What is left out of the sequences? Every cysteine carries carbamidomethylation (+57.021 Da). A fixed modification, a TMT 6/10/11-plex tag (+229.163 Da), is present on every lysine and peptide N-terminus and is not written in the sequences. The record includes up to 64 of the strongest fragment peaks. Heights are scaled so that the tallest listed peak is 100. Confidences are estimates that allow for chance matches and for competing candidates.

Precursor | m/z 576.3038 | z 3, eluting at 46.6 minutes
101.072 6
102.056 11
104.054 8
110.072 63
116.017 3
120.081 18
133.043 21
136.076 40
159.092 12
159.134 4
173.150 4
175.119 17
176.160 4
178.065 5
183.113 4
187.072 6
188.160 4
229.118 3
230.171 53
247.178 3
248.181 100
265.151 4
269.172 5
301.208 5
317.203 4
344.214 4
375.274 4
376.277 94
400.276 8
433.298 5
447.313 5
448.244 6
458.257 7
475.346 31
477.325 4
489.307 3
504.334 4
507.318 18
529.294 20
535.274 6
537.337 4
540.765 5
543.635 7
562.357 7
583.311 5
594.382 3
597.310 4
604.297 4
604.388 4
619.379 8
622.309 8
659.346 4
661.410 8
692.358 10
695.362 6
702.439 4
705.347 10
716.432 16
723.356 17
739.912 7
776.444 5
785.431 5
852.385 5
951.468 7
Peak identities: 376.277 y1 +K; 475.346 y2 +V; 604.388 y3 +E; 661.410 y4 +G; 776.444 y5 +D; 317.203 b1 +S; 448.244 b2 +M; 535.274 b3 +S; 622.309 b4 +S; 723.356 b5 +T; 951.468 b7 +LD; 604.297 b4-H2O; 705.347 b5-H2O; 695.362 a5; 102.056 imm(E); 104.054 imm(M); 230.171 tag ion
Shortlist:
1) SMSSTLDDGEVK, probability 0.99
Elemental formula: C66[13C]8H125N15[15N]2O27S; Calculated monoisotopic mass: 1725.8861 Da; Intensity explained: 36%; Bonds covered: 10 of 11; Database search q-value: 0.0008; Organism: Oreochromis niloticus; Neutral mass: 1725.890 Da
Further peaks fit a co-eluting peptide: NNAYCCPGWK [z=3] - 458.257 b2; 529.294 b3; 562.357 y2; 619.379 y3; 692.358 b4; 716.432 y4; 852.385 b5

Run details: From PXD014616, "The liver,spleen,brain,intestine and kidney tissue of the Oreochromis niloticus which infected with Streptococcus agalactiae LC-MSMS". Sample species: Oreochromis niloticus niloticus. Sample conditions: fraction: 5. Proteins were proteolysed with trypsin. These are HCD spectra acquired on Q Exactive.